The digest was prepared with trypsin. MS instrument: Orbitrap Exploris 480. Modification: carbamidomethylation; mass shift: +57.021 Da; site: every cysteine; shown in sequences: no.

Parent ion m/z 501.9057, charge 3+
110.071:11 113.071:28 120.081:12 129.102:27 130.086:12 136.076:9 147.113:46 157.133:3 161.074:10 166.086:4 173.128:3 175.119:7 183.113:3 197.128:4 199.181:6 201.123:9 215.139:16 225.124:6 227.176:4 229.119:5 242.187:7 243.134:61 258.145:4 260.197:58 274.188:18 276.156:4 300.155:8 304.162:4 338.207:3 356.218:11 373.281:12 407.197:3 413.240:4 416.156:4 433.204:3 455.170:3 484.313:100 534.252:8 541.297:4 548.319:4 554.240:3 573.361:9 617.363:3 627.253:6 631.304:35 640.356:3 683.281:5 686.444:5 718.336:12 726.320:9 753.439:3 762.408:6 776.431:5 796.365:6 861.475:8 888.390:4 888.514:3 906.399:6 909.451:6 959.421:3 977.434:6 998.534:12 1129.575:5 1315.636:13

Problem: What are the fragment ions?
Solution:
147.113  y1
276.156  y2
407.197  y3
762.408  y6
861.475  y7
998.534  y8
1129.575  y9
1315.636  y11
129.102  y1-H2O
130.086  y1-NH3
258.145  y2-H2O
161.074  a2
110.071  H immonium

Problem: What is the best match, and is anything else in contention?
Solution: GMGEMHVEILMEK
Estimated confidence: almost certain, 99%
Runners-up: n/a

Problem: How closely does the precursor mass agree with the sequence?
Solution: theoretical_mz=501.9050; error=+1.4 ppm.

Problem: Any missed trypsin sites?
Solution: Zero missed sites.